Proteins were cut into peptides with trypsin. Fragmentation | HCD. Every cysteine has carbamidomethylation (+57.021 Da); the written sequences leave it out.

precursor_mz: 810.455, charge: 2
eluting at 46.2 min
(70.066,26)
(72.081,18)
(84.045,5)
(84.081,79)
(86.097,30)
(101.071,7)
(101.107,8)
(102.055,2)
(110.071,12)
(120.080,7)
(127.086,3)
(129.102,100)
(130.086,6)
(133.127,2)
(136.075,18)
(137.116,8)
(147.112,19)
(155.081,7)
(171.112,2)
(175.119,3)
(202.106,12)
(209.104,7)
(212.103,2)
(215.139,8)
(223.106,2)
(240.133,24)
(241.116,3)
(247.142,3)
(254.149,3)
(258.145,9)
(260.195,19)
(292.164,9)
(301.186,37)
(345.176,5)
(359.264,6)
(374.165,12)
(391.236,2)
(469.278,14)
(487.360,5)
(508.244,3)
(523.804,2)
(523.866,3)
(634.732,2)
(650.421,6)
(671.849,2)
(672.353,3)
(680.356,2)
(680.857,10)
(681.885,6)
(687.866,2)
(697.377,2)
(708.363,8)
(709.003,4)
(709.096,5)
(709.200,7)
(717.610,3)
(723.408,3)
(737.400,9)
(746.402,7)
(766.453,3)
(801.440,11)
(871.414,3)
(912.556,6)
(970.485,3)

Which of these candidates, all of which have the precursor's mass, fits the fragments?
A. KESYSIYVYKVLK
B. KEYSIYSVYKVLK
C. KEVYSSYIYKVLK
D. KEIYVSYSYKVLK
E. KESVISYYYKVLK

The answer is A.

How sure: 99%
Annotation: 72.081 = imm. V; 84.045 = imm. E-H2O; 84.081 = imm. K-NH3; 86.097 = imm. L/I; 101.107 = a1+; 102.055 = imm. E; 129.102 = y1-H2O+; 130.086 = y1-NH3+; 136.075 = imm. Y; 147.112 = y1+; 240.133 = b2-H2O+; 241.116 = b2-NH3+; 258.145 = b2+; 260.195 = y2+; 345.176 = b3+; 359.264 = y3+; 391.236 = internal-VYK; 487.360 = y4+; 508.244 = b4+; 650.421 = y5+; 671.849 = b11-H2O++; 672.353 = b11-NH3++; 680.356 = a6+; 680.857 = b11++; 681.885 = y11++; 708.363 = b6+; 737.400 = b12++; 746.402 = y12++; 801.440 = precursor-H2O++; 871.414 = b7+; 912.556 = y7+; 970.485 = b8+